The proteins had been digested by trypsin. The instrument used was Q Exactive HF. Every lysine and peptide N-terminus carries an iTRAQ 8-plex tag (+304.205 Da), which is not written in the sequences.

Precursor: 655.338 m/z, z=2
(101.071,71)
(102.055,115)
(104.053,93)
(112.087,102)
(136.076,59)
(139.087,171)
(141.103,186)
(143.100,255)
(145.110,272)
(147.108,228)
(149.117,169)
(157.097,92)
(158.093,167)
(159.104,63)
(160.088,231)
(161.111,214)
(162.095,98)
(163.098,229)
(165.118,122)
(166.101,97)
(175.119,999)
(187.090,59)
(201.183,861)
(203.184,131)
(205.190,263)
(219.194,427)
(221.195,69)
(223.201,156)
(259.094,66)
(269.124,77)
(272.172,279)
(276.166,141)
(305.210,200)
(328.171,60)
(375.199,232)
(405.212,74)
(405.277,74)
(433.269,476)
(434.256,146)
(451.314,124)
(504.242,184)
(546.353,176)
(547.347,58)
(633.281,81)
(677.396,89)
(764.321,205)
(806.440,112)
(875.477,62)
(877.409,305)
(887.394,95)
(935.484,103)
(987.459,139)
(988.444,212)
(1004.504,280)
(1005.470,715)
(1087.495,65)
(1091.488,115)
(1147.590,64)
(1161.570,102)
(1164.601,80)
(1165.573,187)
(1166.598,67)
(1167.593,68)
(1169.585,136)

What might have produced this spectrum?
QLMEEAER
Posterior probability: 0.99
Other contenders: none in contention

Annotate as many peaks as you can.
imm Q at 101.071 | imm E at 102.055 | imm M at 104.053 | imm R-NH3 at 112.087 | y1-NH3 at 158.093 | y1 at 175.119 | whole tag at 305.210 | y3 at 375.199 | a1 at 405.277 | b1 at 433.269 | y4 at 504.242 | b2 at 546.353 | y5 at 633.281 | b3 at 677.396 | y6 at 764.321 | b4 at 806.440 | y7 at 877.409 | b5 at 935.484

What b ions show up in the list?
b1, b2, b3, b4 and b5.

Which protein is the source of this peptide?
Spectrin beta chain (A0A3Q1EPW2), residues 1553 to 1560 (not unique: other genes encoding it, 2).

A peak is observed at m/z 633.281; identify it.
Identity of m/z 633.281: y5 - the last 5 residues (EEAER), charge 1+.

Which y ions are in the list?
y1, y3, y4, y5, y6 and y7.